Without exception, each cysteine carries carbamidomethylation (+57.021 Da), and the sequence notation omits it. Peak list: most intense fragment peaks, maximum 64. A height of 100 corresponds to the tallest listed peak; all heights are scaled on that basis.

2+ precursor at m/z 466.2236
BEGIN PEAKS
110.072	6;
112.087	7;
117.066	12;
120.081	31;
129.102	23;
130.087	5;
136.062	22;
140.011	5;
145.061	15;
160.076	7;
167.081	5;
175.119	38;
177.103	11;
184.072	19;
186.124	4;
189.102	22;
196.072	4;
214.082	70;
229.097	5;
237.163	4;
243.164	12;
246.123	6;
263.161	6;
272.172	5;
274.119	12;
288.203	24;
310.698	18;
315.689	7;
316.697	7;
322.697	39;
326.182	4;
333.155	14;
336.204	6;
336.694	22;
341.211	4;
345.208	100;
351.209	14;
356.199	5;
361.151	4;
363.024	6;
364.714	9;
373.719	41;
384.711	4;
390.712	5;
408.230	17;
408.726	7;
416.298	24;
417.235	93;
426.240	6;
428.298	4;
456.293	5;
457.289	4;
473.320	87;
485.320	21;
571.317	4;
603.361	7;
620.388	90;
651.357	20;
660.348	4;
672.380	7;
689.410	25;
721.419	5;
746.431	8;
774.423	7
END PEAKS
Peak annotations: 175.119: y1, 288.203: y2, 416.298: y3, 473.320: y4, 237.163: y4 2+, 620.388: y5, 310.698: y5 2+, 145.061: b2, 456.293: y4-NH3, 603.361: y5-NH3, 689.410: y6-H3PO4, 345.208: y6-H3PO4 2+, 746.431: y7-H3PO4, 373.719: y7-H3PO4 2+, 214.082: b3-H3PO4, 361.151: b4-H3PO4, 117.066: a2, 417.235: precursor-H3PO4 2+, 186.124: int GK, 112.087: immonium R-NH3, 120.081: immonium F
ID: SGS(+79.97)FGKLR
Posterior probability: 99%
PTMs: phosphorylation on S3
Mass error: +0.2 ppm
Share of listed intensity explained: 63%
Cleavages seen: 6 of 7
Taxon: Homo sapiens
Neutral mass: 930.433 Da
Order taken from the database: S1-G2

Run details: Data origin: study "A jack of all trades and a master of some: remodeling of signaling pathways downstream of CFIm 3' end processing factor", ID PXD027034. Species: Homo sapiens. Experimental condition: material: cultured cells (cell line). Run on Q Exactive HF.